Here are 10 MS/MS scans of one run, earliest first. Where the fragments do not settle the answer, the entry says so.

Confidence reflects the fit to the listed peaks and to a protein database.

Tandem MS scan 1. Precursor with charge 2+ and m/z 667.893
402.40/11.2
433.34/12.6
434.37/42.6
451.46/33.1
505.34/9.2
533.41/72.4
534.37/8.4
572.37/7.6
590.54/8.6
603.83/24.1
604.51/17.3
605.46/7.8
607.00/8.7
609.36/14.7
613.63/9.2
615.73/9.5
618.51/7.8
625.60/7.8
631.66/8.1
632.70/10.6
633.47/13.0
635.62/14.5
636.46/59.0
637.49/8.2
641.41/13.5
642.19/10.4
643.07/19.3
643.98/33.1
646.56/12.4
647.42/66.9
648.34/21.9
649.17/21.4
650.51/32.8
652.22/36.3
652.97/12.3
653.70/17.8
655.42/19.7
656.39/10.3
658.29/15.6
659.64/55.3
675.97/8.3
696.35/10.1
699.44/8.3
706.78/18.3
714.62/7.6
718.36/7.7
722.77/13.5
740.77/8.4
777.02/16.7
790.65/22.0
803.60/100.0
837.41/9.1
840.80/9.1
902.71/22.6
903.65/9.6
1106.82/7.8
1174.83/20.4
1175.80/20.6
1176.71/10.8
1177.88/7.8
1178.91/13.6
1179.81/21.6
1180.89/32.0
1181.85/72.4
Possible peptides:
#1 [TMTpro]-QLAQTGSLGR (30%)
#2 something else (70%)
What each peak is:
* 433.34 = b(1)
* 718.36 = y(7)
* 572.37 = y(6)-H2O

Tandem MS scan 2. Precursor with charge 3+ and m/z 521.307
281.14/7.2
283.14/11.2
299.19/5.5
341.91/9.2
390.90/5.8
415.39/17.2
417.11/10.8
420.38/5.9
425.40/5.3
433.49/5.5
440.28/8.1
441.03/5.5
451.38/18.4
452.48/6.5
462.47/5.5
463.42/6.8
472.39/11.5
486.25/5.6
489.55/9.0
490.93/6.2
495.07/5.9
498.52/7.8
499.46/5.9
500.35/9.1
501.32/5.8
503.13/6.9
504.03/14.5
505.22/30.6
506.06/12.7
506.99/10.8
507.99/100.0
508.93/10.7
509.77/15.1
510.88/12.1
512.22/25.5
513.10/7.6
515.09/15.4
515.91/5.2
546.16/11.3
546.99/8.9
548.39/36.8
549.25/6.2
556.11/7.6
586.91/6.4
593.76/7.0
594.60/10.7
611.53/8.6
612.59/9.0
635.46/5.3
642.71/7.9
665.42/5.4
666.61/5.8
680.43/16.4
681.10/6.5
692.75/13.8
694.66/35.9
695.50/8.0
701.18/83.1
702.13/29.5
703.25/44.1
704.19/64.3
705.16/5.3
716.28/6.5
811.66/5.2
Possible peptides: unknown

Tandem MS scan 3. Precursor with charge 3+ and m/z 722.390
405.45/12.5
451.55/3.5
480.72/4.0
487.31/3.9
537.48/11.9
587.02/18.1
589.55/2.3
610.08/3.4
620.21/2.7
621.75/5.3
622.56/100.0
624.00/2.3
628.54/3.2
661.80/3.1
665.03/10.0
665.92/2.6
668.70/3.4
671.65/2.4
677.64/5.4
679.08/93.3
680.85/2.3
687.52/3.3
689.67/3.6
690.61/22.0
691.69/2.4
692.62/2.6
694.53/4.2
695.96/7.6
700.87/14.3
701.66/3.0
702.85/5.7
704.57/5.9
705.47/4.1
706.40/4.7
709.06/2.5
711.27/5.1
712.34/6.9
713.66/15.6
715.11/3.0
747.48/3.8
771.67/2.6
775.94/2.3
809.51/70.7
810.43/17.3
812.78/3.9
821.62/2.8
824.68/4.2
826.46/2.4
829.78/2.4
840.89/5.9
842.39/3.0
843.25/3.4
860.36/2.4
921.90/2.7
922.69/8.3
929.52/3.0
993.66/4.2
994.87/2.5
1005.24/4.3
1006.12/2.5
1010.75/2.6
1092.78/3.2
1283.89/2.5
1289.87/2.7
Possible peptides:
#1 [TMTpro]-HSC[Carbamidomethyl]AEALVALPPGASPQR (95%)
Share of listed intensity explained: 61%; Cleavages seen: 6 of 17; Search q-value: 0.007; Protein match: Nuclear factor of activated T-cells, cytoplasmic 2 (NFATC2, Q13469); Order taken from the database: H1-L7, P12-A14, S15-R18
What each peak is:
* 622.56 = b(9)++
* 679.08 = b(10)++
* 809.51 = y(8)
* 587.02 = b(8)++
* 810.43 = y(8) 13C
* 405.45 = y(8)++
* 537.48 = b(7)++
* 922.69 = y(9)
* 712.34 = y(7)
* 993.66 = y(10)
* 487.31 = y(4)
* 1092.78 = y(11)

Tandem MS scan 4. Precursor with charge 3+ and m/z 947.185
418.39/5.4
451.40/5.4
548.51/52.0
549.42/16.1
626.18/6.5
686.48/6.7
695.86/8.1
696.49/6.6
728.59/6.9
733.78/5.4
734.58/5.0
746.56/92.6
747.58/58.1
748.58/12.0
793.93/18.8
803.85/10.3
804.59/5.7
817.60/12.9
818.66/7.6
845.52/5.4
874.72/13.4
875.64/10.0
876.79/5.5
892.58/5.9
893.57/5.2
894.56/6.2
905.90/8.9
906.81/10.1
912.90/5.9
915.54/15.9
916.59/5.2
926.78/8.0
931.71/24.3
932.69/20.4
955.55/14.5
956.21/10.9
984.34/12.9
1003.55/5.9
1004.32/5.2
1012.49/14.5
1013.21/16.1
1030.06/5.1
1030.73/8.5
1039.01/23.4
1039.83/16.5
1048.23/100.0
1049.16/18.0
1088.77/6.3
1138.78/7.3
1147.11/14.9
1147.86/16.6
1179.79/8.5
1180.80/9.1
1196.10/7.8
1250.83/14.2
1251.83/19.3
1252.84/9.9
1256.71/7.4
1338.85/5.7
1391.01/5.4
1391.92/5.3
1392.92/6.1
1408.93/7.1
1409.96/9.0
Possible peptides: unknown

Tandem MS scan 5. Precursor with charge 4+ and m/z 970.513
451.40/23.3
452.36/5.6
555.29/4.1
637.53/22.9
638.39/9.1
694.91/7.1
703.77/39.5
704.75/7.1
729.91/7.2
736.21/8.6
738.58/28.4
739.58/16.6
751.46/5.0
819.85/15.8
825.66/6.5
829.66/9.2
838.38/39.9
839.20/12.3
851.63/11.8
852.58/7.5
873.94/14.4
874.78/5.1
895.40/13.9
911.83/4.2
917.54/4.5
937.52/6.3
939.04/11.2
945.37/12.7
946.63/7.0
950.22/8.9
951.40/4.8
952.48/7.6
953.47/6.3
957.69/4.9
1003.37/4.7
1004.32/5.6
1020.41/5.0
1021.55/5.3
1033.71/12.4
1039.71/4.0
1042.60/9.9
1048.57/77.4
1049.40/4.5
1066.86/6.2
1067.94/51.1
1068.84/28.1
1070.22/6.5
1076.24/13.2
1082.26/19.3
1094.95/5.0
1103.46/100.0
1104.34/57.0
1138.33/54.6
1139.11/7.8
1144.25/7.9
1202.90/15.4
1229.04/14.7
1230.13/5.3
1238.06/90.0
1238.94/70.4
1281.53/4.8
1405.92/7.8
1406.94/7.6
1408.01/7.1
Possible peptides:
#1 [TMTpro]-MPTFESEETK[TMTpro]DTEAPTAPQNSQLTWK[TMTpro] (90%)
Share of listed intensity explained: 46%; Cleavages seen: 10 of 25; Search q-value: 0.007; Protein match: Striatin-3 (STRN3, Q13033); Order taken from the database: M1-F4, E5-K10, D11-E13, P15-A17, P18-N20, S21-Q22
What each peak is:
* 1103.46 = b(14)++
* 1238.06 = b(17)++
* 1067.94 = b(13)++
* 838.38 = y(12)++
* 703.77 = y(9)++
* 738.58 = y(3)
* 451.40 = y(1)
* 637.53 = y(2)
* 739.58 = y(3) 13C
* 873.94 = y(13)++
* 895.40 = b(10)++
* 1033.71 = y(22)+++
* 851.63 = y(4)
* 638.39 = y(2) 13C
* 1405.92 = y(9)
* 1406.94 = y(9) 13C
* 852.58 = y(4) 13C
* 1066.86 = y(6)
* 452.36 = y(1) 13C

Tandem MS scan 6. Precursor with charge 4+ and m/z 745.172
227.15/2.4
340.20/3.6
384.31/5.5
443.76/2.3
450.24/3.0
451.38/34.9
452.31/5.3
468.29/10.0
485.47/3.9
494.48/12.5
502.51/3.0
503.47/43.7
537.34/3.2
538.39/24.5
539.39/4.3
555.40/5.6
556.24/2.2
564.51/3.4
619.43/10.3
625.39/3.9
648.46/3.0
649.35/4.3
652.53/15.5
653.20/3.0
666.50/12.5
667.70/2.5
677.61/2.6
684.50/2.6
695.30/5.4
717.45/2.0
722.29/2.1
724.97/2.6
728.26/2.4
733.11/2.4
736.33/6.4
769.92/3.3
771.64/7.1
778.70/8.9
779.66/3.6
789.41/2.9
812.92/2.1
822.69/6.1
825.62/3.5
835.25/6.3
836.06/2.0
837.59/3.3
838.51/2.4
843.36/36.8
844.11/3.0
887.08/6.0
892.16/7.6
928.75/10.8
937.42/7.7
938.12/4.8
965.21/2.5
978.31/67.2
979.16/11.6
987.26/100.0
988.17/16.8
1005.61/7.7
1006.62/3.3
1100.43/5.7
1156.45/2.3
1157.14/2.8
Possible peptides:
#1 [TMTpro]-VALSGLDVYAHNVETVPELQSK[TMTpro] (95%)
Share of listed intensity explained: 61%; Cleavages seen: 7 of 21; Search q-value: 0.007; Protein match: Lipoyl synthase, mitochondrial (LIAS, O43766); Order taken from the database: V1-A10, H11-V13, T15-V16, P17-L19
What each peak is:
* 987.26 = b(16)++
* 978.31 = b(16)-H2O++
* 503.47 = y(6)++
* 843.36 = y(12)++
* 451.38 = y(1)
* 538.39 = y(2)
* 666.50 = y(3)
* 928.75 = b(15)-H2O++
* 1005.61 = y(6)
* 822.69 = b(13)++
* 887.08 = b(14)++
* 452.31 = y(1) 13C
* 539.39 = y(2) 13C
* 1006.62 = y(6) 13C
* 648.46 = y(3)-H2O

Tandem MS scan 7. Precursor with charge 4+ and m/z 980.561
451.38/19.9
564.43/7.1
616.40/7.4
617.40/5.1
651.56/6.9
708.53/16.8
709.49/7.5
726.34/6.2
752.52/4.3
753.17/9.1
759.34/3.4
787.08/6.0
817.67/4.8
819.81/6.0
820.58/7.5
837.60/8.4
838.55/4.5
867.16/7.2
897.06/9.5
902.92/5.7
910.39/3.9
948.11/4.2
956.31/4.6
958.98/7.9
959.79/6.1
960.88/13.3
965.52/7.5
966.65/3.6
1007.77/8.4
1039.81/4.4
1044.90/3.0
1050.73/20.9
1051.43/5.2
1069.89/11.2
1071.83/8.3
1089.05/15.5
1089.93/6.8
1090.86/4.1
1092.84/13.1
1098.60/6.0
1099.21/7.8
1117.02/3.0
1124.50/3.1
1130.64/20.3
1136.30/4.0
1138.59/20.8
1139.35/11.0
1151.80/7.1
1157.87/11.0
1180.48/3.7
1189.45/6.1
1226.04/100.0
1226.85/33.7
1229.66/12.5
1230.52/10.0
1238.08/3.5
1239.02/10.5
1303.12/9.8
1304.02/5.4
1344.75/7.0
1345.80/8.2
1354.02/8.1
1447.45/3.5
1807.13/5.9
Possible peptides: not identified

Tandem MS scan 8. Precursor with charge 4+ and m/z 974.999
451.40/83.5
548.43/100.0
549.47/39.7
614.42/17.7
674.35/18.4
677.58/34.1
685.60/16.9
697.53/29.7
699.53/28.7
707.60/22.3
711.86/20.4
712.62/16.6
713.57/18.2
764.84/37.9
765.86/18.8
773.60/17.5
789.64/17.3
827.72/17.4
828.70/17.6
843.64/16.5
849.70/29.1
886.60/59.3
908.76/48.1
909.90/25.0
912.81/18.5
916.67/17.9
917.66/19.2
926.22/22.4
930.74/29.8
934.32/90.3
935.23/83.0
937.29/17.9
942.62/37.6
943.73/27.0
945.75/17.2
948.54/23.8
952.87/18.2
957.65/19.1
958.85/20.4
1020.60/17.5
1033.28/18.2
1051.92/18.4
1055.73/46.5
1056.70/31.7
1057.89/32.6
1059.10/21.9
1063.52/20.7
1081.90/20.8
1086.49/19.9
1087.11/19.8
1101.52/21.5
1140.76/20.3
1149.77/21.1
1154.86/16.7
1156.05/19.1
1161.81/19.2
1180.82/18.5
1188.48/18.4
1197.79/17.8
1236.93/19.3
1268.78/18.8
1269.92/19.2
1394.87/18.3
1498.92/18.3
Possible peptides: no peptide assigned

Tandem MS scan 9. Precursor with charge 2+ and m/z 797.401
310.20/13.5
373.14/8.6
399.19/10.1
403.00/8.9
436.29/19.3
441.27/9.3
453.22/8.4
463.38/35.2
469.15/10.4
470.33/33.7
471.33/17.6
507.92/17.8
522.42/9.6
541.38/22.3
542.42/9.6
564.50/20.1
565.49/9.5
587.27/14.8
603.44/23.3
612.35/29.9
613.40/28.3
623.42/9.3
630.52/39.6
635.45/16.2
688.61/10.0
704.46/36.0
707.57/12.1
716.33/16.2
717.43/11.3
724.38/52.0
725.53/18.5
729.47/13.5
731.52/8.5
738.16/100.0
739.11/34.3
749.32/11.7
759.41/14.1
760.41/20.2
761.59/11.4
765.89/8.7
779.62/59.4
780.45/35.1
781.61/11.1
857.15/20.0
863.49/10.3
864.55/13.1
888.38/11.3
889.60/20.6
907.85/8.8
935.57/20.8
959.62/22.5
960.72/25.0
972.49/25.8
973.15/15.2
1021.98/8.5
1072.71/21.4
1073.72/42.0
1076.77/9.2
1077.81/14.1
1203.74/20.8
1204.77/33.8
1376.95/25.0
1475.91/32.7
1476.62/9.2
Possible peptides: not identified

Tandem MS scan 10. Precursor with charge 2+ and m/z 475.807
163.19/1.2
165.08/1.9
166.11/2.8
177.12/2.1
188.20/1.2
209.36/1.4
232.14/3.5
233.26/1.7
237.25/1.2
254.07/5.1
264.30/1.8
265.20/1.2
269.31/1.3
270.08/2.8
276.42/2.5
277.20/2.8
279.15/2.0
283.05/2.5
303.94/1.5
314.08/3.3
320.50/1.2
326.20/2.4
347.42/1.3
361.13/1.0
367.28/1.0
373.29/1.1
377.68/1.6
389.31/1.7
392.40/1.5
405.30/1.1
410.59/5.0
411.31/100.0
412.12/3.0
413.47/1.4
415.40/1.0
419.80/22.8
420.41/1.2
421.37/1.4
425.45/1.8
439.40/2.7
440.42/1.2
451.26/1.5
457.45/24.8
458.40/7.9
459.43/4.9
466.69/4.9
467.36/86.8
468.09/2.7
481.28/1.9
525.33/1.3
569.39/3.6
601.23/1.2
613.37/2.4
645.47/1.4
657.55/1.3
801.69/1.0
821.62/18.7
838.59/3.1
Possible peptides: none found

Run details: The material is from Homo sapiens. Conditions of this sample: strain: Ramos; material: cells. The protease used was trypsin. The fragmentation method was CID. Fragment masses are of low resolution, good to about 0.5 m/z.